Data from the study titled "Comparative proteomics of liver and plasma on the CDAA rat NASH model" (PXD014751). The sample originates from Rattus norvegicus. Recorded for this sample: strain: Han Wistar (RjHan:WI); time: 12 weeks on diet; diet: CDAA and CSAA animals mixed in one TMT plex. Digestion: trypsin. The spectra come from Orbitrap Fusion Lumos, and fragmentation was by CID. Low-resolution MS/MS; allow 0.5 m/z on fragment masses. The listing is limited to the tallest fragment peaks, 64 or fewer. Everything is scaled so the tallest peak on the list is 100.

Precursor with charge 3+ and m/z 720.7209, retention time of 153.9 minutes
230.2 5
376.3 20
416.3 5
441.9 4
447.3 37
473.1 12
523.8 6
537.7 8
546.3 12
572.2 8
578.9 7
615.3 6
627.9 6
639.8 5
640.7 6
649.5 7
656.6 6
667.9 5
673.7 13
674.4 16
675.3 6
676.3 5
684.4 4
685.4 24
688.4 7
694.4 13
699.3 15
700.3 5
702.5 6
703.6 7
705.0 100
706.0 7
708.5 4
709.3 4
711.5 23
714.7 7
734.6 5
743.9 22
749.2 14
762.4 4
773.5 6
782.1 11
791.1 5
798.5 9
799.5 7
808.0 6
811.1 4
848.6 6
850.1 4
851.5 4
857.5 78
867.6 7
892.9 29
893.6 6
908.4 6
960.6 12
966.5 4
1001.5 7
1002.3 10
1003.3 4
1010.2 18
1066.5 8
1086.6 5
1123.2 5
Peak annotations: 857.5 (b15^2); 447.3 (y2); 892.9 (b16^2); 685.4 (b12-H2O^2); 743.9 (b13^2); 376.3 (y1); 674.4 (y4); 699.3 (y12^2); 694.4 (b12^2); 546.3 (y3); 808.0 (b14^2); 773.5 (y5); 615.3 (b10^2); 675.3 (y4+i); 851.5 (b6)
Interpretation: (tmt)-IGC(cam)GFSTGYGSAVQVAK(tmt) (prob. 90%)
Calculated monoisotopic mass: 2159.1451 Da
Precursor mass error: -1.9 ppm
Intensity explained: 40%
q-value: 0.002
Order taken from the database: I1-F5, T7-G10, S11-A12